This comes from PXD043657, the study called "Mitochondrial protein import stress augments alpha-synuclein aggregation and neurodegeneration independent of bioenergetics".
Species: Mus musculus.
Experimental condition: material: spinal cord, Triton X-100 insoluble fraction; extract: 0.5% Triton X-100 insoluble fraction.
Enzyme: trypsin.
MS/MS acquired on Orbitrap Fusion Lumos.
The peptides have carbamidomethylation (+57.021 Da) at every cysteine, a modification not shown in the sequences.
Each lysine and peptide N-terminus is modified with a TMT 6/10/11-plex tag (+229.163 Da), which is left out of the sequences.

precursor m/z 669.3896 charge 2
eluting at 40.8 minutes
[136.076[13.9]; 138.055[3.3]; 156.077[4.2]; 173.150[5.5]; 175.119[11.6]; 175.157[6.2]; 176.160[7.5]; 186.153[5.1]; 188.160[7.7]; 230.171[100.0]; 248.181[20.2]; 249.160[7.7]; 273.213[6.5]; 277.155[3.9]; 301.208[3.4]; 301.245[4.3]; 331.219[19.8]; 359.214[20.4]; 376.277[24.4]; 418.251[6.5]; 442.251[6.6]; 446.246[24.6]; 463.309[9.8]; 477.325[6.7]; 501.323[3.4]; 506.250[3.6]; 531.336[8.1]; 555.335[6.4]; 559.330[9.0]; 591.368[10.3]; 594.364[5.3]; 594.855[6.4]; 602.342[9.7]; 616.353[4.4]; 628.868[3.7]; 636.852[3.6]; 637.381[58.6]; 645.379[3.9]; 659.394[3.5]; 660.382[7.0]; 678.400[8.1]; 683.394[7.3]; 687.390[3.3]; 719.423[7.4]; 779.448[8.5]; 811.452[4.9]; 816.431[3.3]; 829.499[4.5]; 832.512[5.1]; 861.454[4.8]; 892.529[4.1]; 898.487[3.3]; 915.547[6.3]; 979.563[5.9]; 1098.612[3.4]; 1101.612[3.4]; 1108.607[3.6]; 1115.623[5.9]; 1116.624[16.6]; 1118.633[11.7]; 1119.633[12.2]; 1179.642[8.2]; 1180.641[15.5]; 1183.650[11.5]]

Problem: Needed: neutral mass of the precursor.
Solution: Evaluating 2 × (m/z − 1.00728) gives 1336.765 Da.

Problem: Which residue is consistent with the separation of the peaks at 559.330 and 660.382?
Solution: Gap: 101.052 | Match: threonine (T) | Residue mass: 101.048

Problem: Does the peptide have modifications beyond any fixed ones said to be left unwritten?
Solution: No, none.

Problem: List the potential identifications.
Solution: ESITSNTK - near certain, 99%

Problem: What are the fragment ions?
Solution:
376.277	y1+
477.325	y2+
591.368	y3+
678.400	y4+
779.448	y5+
892.529	y6+
979.563	y7+
359.214	b1+
446.246	b2+
559.330	b3+
660.382	b4+
861.454	b6+
331.219	a1+
418.251	a2+
531.336	a3+
230.171	tag ion

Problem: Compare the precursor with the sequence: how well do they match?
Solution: Referenced to the computed m/z of 669.3875, the error is +3.2 ppm.

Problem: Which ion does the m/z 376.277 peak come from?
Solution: Identity of m/z 376.277: y1+ - the last residue (K), charge 1+.

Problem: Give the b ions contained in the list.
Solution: b1, b2, b3, b4 and b6.